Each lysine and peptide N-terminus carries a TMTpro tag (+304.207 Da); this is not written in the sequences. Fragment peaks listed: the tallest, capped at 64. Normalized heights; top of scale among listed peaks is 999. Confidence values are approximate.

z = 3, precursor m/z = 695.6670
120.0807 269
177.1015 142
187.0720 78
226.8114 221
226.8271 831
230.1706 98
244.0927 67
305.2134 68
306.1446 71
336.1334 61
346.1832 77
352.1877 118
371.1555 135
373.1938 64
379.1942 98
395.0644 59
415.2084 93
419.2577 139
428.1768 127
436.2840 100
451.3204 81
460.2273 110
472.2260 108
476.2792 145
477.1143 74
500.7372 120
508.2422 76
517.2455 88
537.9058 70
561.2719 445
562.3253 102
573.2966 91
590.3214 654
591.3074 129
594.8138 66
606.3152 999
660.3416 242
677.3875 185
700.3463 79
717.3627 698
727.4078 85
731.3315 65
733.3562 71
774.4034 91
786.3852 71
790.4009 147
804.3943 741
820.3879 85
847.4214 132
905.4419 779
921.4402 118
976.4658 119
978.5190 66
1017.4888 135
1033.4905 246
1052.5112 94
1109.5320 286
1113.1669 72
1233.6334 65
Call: NGNP[+15.9949]SGEGFTSGVTNNGR (75%)
Fragment matches:
346.1832 y3
460.2273 y4
561.2719 y5
660.3416 y6
717.3627 y7
804.3943 y8
905.4419 y9
1052.5112 y10
1109.5320 y11
419.2577 b1
476.2792 b2
590.3214 b3
790.4009 b5
847.4214 b6
976.4658 b7
1033.4905 b8
786.3852 y8-H2O
573.2966 b3-NH3
562.3253 a3
187.0720 internal GE
244.0927 internal GEG
306.1446 internal GFT
120.0807 immonium F
305.2134 whole tag

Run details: Proteolysis: trypsin. The mass spectrometer was Orbitrap Fusion Lumos.